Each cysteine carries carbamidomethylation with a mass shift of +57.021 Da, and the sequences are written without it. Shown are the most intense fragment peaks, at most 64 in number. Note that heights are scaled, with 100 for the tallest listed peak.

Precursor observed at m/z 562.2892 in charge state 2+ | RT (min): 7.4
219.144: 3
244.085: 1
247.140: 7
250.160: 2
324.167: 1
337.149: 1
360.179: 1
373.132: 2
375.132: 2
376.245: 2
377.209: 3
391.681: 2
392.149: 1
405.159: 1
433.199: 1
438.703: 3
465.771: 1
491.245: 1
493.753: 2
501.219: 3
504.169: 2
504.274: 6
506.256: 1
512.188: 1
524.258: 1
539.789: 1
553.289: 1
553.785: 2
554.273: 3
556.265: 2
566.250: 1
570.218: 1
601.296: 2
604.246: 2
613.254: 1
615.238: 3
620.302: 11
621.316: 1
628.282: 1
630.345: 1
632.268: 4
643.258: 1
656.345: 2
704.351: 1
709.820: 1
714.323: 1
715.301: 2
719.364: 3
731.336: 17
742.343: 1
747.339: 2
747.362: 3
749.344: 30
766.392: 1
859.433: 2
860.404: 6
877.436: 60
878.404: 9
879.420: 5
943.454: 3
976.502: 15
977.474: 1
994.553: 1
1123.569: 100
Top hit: FVKENEMVK
Certainty: near certain, 99%
Modified residues: none | Formula: C50H82N12O15S | Backbone bonds with an ion: 8 of 8 | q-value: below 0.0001
Marked peaks:
219.144	a2
247.140	b2
373.132	internal-ENE
375.132	internal-NEM
504.169	internal-ENEM
504.274	b4
506.256	y4
553.289	parent-H2O++
553.785	parent-NH3++
601.296	b5-NH3
620.302	y5
719.364	a6
731.336	y6-H2O
747.362	b6
749.344	y6
859.433	y7-H2O
860.404	b7-H2O
877.436	y7
878.404	b7
976.502	y8
977.474	b8
1123.569	parent

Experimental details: Digestion was done with trypsin.